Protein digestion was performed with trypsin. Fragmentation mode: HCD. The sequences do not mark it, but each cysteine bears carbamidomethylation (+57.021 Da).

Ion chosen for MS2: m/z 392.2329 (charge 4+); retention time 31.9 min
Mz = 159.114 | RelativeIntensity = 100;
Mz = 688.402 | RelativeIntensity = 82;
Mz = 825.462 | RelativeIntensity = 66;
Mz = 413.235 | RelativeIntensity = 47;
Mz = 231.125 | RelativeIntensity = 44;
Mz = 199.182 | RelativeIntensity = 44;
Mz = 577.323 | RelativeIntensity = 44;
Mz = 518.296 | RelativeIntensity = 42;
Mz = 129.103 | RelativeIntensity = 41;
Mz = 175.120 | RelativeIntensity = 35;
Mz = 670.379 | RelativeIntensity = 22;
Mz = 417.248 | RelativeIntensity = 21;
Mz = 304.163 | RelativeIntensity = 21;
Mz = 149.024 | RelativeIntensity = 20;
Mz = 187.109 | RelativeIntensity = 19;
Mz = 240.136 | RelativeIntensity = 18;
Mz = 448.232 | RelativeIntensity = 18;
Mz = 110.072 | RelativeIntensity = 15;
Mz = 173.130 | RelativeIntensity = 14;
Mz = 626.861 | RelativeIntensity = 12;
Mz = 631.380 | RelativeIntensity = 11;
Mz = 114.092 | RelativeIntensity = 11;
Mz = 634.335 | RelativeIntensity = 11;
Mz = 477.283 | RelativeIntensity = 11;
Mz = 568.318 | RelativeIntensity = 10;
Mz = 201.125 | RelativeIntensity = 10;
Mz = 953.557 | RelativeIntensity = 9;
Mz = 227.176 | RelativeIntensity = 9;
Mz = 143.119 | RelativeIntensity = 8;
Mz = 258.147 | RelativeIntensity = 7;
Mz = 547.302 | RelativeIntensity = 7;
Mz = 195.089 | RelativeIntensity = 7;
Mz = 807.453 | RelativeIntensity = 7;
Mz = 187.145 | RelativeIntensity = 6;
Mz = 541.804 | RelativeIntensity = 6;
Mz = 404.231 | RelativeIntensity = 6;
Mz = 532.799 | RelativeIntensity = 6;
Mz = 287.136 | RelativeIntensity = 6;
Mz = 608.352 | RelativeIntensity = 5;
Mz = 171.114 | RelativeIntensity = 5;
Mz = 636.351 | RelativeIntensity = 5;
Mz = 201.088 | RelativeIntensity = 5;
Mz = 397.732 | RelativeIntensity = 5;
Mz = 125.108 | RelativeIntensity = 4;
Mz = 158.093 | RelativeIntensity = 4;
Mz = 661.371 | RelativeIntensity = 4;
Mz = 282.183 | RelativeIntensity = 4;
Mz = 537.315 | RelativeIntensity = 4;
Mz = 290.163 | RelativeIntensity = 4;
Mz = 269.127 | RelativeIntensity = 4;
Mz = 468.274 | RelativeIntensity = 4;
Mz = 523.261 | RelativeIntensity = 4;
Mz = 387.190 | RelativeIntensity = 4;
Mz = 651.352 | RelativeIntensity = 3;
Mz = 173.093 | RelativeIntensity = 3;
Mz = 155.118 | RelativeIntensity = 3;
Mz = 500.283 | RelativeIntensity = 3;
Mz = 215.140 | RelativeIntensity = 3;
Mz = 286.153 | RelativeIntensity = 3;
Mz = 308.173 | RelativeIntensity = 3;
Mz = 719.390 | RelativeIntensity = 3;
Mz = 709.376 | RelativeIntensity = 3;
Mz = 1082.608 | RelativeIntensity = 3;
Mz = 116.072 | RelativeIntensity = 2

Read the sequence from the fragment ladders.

Precursor neutral mass is 1564.902 Da (m/z 392.2329, charge state 4+).

y fragments, read from the C-terminus, starting with one water and one proton (19.018):
y1 175.120: +156.102 = R
y2 304.163: +129.043 = E
y3 417.248: +113.085 = L/I
y4 518.296: +101.048 = T
y5 631.380: +113.084 = L/I
y6 688.402: +57.022 = G
y7 825.462: +137.060 = H
y8 953.557: +128.095 = K
y9 1082.608: +129.051 = E
Subtracting the last y ion from MH+: 483.30 = a gap, left open

Sequence with mass gaps: <483.30>EKHGLTLER. L stands for leucine or isoleucine, which have the same mass.

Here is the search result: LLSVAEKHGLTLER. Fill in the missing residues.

483.30: LLSVA, 483.306 by calculation
Calculated mass 1564.894 Da; observed 1564.902 Da.

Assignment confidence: 99%
Explained peaks:
175.12 y1
304.16 y2
417.25 y3
518.30 y4
631.38 y5
688.40 y6
825.46 y7
413.24 y7^2
953.56 y8
477.28 y8^2
1082.61 y9
541.80 y9^2
577.32 y10^2
626.86 y11^2
670.38 y12^2
227.18 b2
468.27 b9^2
158.09 y1-NH3
286.15 y2-H2O
287.14 y2-NH3
500.28 y4-H2O
807.45 y7-H2O
404.23 y7-H2O^2
532.80 y9-H2O^2
568.32 y10-H2O^2
661.37 y12-H2O^2
199.18 a2
143.12 internal VA-CO
159.11 internal SV-CO
171.11 internal VA
173.09 internal AE-CO
173.13 internal LS-CO
187.11 internal SV
187.15 internal LT-CO
195.09 internal HG
201.09 internal AE
201.13 internal LS
215.14 internal LT
240.14 internal EK-H2O
258.15 internal EK
308.17 internal HGL
387.19 internal SVAE
110.07 imm H